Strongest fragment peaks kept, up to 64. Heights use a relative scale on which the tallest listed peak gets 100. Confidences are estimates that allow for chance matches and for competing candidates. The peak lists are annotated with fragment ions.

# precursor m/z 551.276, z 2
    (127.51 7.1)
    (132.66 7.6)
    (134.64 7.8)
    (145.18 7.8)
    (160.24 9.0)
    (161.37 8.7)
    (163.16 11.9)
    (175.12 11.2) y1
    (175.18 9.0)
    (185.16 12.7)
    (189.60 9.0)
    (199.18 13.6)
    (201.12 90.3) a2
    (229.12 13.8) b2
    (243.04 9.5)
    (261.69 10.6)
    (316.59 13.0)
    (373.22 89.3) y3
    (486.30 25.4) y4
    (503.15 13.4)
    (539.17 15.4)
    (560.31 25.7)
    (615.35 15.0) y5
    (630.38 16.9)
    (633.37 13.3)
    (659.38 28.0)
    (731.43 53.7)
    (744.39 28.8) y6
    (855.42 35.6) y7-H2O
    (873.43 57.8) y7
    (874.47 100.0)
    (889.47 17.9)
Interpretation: DLEEEIPTR (almost certain)
Mods: none
Calculated mass: 1100.5350 Da
Explained intensity: 47%
Backbone bonds with an ion: 6 of 8
Precursor neutral mass: 1100.537 Da
Order not fixed by the main ion series: D1-L2, P7-T8

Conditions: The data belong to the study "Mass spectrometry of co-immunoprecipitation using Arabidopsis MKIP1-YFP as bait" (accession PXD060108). Taxonomy: Arabidopsis thaliana. The sample: strain: Col-0; extract: anti-YFP co-immunoprecipitate. Enzyme: trypsin. Data acquired on Q Exactive. Processing: isotope clusters collapsed and converted to charge 1; other peaks left as measured.